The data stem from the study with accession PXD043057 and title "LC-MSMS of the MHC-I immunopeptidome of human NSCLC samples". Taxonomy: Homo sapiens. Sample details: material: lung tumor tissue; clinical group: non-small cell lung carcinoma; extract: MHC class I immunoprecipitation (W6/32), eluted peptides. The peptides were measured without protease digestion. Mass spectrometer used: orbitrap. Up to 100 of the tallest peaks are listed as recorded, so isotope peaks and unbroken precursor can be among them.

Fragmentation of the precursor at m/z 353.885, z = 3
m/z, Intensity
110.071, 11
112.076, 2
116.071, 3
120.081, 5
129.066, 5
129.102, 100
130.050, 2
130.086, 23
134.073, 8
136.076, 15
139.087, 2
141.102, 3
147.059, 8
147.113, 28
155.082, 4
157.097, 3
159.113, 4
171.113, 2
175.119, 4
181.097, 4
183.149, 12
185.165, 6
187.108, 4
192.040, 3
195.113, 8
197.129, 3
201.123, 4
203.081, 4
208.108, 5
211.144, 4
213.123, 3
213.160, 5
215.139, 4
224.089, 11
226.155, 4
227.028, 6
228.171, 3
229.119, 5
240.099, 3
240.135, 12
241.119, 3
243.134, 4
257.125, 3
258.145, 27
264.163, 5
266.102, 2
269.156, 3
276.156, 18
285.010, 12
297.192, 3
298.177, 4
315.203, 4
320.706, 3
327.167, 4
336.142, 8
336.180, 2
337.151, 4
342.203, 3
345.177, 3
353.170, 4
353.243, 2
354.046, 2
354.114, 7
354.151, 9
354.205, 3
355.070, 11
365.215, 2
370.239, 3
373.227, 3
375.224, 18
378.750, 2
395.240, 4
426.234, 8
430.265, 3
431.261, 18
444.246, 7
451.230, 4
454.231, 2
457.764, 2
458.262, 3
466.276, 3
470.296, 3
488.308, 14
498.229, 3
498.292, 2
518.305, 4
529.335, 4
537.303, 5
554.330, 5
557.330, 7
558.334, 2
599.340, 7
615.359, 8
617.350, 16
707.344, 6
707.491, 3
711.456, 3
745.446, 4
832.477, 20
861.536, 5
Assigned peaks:
m/z 129.102: y1-H2O+
m/z 147.113: y1+
m/z 258.145: y2-H2O+
m/z 130.086: y1-NH3+
m/z 832.477: y7+
m/z 276.156: y2+
m/z 375.224: y3+
m/z 617.350: y5+
m/z 488.308: y4+
m/z 444.246: internal-VSKE
m/z 599.340: y5-H2O+
m/z 554.330: b5-H2O+
m/z 298.177: b3-NH3+
m/z 211.144: b2-NH3+
m/z 745.446: y6+
m/z 315.203: b3+
m/z 327.167: internal-SKE-H2O
m/z 342.203: internal-ELV
m/z 458.262: internal-SKEL
m/z 373.227: y6++
m/z 345.177: internal-SKE
m/z 228.171: b2+
m/z 466.276: y8++
m/z 470.296: y4-H2O+
m/z 297.192: b3-H2O+
m/z 457.764: y8-NH3++
Top candidate: KVSKELVEK [firm, 99%]
Mods: none
Chemical formula: C47H86N12O15
Calculated monoisotopic mass: 1058.6336 Da
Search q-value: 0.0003
Order not shown by the fragments: none